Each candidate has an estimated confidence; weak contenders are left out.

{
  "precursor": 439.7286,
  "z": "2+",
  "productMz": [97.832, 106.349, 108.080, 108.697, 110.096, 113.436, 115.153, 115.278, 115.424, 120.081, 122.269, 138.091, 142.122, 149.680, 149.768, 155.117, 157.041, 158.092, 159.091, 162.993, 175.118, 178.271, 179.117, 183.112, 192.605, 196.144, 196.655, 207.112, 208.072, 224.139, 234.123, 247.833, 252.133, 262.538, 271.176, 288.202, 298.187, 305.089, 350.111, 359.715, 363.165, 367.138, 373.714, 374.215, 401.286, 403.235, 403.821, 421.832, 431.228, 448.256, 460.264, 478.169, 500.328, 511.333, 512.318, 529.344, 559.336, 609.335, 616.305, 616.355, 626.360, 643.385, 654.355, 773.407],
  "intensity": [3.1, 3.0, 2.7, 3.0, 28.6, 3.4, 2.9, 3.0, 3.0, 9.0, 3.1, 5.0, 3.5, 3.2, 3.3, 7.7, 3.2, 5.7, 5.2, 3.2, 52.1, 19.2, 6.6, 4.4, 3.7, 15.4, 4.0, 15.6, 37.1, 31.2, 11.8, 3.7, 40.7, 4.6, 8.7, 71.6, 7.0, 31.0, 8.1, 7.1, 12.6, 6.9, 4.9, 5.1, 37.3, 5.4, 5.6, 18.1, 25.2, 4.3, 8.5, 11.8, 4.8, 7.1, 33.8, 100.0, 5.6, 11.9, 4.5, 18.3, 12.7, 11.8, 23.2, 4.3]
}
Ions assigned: 175.118 -> y1 +R, 288.202 -> y2 +I, 401.286 -> y3 +L, 529.344 -> y4 +Q, 350.111 -> b3 +PT[Phospho]A, 478.169 -> b4 +Q, 158.092 -> y1-17, 271.176 -> y2-17, 511.333 -> y4-18, 512.318 -> y4-17, 252.133 -> b3-98
Peptide call: PT[Phospho]AQLIR
Match confidence: 0.70
Precursor neutral mass: 877.443 Da

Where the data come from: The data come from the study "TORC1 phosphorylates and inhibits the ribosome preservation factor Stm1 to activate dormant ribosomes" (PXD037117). The study covers Saccharomyces cerevisiae and Homo sapiens. Recorded for this sample: extract: phosphopeptides (Fe(III)-IMAC enrichment). For these measurements the instrument was Orbitrap Fusion Lumos.